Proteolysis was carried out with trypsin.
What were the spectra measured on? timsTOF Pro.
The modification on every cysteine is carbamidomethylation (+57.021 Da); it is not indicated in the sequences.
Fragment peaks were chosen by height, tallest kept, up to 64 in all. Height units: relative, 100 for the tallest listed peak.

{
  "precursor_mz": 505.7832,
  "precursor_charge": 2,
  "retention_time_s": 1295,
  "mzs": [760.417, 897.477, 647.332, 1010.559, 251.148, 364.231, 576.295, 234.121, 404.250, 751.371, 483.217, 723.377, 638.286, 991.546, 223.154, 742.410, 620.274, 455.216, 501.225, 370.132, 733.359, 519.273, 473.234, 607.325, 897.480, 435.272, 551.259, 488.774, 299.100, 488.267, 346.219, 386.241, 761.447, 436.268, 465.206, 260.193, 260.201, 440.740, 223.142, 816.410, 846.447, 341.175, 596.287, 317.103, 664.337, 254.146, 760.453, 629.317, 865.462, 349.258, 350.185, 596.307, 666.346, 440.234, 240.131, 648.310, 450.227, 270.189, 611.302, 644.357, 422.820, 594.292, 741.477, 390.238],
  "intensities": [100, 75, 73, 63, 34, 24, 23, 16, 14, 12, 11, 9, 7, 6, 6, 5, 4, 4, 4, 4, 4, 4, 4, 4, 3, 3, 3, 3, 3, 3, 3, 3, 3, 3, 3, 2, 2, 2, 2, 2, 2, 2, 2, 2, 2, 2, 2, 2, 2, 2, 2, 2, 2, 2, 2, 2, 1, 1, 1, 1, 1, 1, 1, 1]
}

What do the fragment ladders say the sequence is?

The uncharged mass of the precursor at m/z 505.7832 (2+) is 1009.552 Da.

y series, C-terminal residue first, counted from water plus a proton (19.018):
y2 260.201: +241.183 = maybe K + L/I; order not shown
y4 404.250: +144.049 = maybe G + S; order not shown
y5 519.273: +115.023 = D
y6 576.295: +57.022 = G
y7 647.332: +71.037 = A
y8 760.417: +113.085 = L/I
y9 897.477: +137.060 = H
End of the y ladder to MH+: 113.08 = L/I

b ladder as read from the N-terminus, with a proton (1.007) as the base:
b2 251.148: +250.141 = maybe H + L/I; order not shown
b3 364.231: +113.083 = L/I
b4 435.272: +71.041 = A
b6 607.325: +172.053 = maybe D + G; order not shown
b7 664.337: +57.012 = G
b8 751.371: +87.034 = S
What remains between the final b ion and the whole peptide (MH+, less water)? 241.18 = maybe K + L/I; order not shown

Partial sequence: LHLAGDGS[gap 241.183]. I and L are not distinguished.

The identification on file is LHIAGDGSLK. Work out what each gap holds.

LK accounts for the 241.183 gap (calc. 241.179).
Its calculated mass is 1009.556 Da, and the precursor gives 1009.552.

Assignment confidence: very high, 99%
Peak labels: y2 260.20; y4 404.25; y5 519.27; y6 576.30; y7 647.33; y8 760.42; y9 897.48; b2 251.15; b3 364.23; b4 435.27; b6 607.33; b7 664.34; b8 751.37; y4-H2O 386.24; y7-H2O 629.32; y8-H2O 742.41; y9-H2O^2+ 440.23; b3-H2O 346.22; b8-H2O 733.36; b9-H2O 846.45; a2 223.15; a8 723.38; precursor 1010.56